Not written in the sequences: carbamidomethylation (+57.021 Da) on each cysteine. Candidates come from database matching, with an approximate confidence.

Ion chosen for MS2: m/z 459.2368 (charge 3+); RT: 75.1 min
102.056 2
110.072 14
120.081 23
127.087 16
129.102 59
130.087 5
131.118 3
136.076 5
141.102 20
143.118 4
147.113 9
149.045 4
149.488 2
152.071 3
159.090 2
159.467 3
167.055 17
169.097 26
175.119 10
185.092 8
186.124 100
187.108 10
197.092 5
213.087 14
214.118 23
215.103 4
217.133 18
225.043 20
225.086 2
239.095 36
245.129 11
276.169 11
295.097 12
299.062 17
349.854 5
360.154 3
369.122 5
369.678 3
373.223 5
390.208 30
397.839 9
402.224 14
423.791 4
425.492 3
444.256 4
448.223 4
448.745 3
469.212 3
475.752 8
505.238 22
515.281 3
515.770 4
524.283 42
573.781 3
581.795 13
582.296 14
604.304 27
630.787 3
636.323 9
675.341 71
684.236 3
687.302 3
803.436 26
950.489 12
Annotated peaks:
120.08: imm F
175.12: y1
185.09: int(DP-28)
186.12: a2
187.11: int(VD-28)
197.09: b2-17
213.09: int(DP)
214.12: b2
215.10: int(VD)
217.13: int(PF-28)
245.13: int(PF)
276.17: int(FK)
349.85: y9^3+
360.15: int(DPF)
373.22: int(PFK)
390.21: y3
402.22: y7^2+
475.75: y8^2+
505.24: y4
515.28: y9-18^2+
515.77: y9-17^2+
524.28: y9^2+
581.80: y10^2+
582.30: y10^2+ iso1
604.30: y5
675.34: y6
803.44: y7
950.49: y8
Rank 1: NVDPFKAVDTNR [0.99]
Formula: C59H94N18O20 | Monoisotopic mass: 1374.6892 Da | Error: -0.4 ppm | Intensity explained: 61% | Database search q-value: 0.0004 | Protein match: Plexin domain-containing protein 2 (Plxdc2, Q9DC11) | Location: 68-79 | Taxon: Mus musculus | Measured neutral mass: 1374.689 Da

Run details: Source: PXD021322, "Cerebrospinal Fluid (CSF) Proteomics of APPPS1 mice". Organism of origin: Mus musculus. 5 µL CSF denatured in urea/thiourea, reduced with DTT, alkylated with IAA, digested with LysC and trypsin, desalted on C18 StageTips; label-free 270 min nanoLC on 50 cm PepMap C18, Q Exactive top-10 DDA, two technical replicates. Sample details: material: cerebrospinal fluid; time: adult. The proteins underwent trypsin digestion. Acquired on Q Exactive with HCD.